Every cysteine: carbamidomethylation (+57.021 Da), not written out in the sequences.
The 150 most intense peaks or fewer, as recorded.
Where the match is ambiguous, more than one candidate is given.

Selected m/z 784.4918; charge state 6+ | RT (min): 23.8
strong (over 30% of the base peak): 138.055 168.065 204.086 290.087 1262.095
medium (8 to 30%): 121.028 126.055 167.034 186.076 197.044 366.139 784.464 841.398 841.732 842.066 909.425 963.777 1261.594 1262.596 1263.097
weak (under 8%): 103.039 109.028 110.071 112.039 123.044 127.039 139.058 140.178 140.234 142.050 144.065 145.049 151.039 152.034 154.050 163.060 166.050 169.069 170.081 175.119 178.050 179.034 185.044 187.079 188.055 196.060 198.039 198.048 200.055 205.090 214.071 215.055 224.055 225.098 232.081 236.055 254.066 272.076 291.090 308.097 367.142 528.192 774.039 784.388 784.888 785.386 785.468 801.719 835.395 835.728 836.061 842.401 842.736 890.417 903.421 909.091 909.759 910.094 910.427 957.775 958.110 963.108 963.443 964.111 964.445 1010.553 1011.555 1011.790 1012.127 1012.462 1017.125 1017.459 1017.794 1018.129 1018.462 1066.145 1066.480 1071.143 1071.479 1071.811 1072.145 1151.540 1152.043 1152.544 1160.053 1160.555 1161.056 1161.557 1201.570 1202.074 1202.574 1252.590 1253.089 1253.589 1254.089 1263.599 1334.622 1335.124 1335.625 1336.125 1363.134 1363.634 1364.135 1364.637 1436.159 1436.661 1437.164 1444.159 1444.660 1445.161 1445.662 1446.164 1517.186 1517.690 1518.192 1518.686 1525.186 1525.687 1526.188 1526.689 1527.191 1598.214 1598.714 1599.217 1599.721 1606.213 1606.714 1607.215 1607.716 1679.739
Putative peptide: no peptide assigned
Measured neutral mass: 4700.907 Da

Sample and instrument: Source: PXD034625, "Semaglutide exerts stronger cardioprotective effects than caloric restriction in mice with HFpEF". Species of origin: Mus musculus. Protease used: trypsin. Fragmentation type: HCD.